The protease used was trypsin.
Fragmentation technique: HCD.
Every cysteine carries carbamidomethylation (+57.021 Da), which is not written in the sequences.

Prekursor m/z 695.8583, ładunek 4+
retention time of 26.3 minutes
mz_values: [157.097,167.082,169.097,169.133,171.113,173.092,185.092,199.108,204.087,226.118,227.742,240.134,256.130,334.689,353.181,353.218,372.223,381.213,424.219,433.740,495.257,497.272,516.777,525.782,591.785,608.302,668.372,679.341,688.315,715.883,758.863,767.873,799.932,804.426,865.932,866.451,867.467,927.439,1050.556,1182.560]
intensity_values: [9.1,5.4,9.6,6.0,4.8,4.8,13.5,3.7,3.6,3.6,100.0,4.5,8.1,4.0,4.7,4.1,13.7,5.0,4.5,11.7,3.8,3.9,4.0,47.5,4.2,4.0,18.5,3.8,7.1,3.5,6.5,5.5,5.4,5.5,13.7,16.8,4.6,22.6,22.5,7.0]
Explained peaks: 157.097 [SP-CO internal], 167.082 [SP-H2O internal], 169.097 [PA internal], 171.113 [PT-CO internal], 173.092 [b2], 185.092 [SP internal], 199.108 [PT internal], 226.118 [QP internal], 240.134 [PAA internal], 256.130 [PAS internal], 334.689 [y6(2+)], 353.181 [PASP internal], 372.223 [y3], 381.213 [PSPV internal], 424.219 [PASPA internal], 433.740 [y8(2+)], 495.257 [PTPAQ internal], 516.777 [y10-H2O(2+)], 525.782 [y10(2+)], 591.785 [b12(2+)], 668.372 [y6], 688.315 [b6], 715.883 [y14(2+)], 758.863 [b16-H2O(2+)], 767.873 [b16(2+)], 799.932 [y16(2+)], 865.932 [b18(2+)], 927.439 [b9], 1050.556 [y10], 1182.560 [b12]
Putative peptide: TAEEKEPAAPASPAPSPVPSPTPAQPQK (0.90)
Modified residues: none | Chemical formula: C122H194N32O42 | Bonds covered: 10 of 27 | Order not shown by the fragments: T1-A2, E3-E6, P7-A9, P10-S12, P13-A14, P15-S16, P17-V18, P19-S20, P21-T22, P23-Q25, P26-K28